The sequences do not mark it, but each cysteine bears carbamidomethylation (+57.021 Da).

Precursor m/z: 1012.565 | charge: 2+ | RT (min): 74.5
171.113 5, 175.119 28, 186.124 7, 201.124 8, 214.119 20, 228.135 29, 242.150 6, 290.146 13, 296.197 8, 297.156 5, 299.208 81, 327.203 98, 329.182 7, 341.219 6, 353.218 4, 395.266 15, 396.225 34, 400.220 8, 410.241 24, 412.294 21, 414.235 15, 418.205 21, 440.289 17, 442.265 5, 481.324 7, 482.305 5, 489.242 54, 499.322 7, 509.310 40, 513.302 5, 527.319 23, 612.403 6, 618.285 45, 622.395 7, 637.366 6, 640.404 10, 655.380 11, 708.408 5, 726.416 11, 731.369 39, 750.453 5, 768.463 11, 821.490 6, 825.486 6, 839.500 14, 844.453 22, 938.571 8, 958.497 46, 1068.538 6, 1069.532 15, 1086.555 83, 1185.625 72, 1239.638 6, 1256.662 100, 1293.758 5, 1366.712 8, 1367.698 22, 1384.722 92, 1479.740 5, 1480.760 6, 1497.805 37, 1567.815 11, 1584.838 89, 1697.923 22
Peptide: IGGVISLQAVQNLLEAQDR (prob. 99%)
Molecular formula: C87H150N26O29 | Theoretical neutral mass: 2023.1062 Da | From protein: N-succinylglutamate 5-semialdehyde dehydrogenase (astD, Q7N2G9) | Species: Photorhabdus laumondii | Termini: one end was not made by the enzyme
Ion assignments: y1 at 175.119; y2 at 290.146; y3 at 418.205; y4 at 489.242; y5 at 618.285; y6 at 731.369; y7 at 844.453; y8 at 958.497; y9 at 1086.555; y10 at 1185.625; y11 at 1256.662; y12 at 1384.722; y13 at 1497.805; y14 at 1584.838; y15 at 1697.923; b2 at 171.113; b3 at 228.135; b4 at 327.203; b5 at 440.289; b6 at 527.319; b7 at 640.404; b8 at 768.463; b9 at 839.500; b10 at 938.571; b13 at 1293.758; y9-18 at 1068.538; y9-17 at 1069.532; y11-17 at 1239.638; y12-18 at 1366.712; y12-17 at 1367.698; y14-17 at 1567.815; b6-18 at 509.310; b7-18 at 622.395; b8-18 at 750.453; b9-18 at 821.490; a4 at 299.208; a5 at 412.294; a6 at 499.322; a7 at 612.403; int(IS) at 201.124; int(GGV) at 214.119; int(LQ) at 242.150; int(SLQ) at 329.182; int(NLL) at 341.219; int(SLQA) at 400.220; int(ISLQ) at 442.265

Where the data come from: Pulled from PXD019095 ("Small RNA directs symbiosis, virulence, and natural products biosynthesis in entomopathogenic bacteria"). The origin of the sample is Photorhabdus laumondii. Protein digestion was performed with trypsin. The peptides were measured on Q Exactive.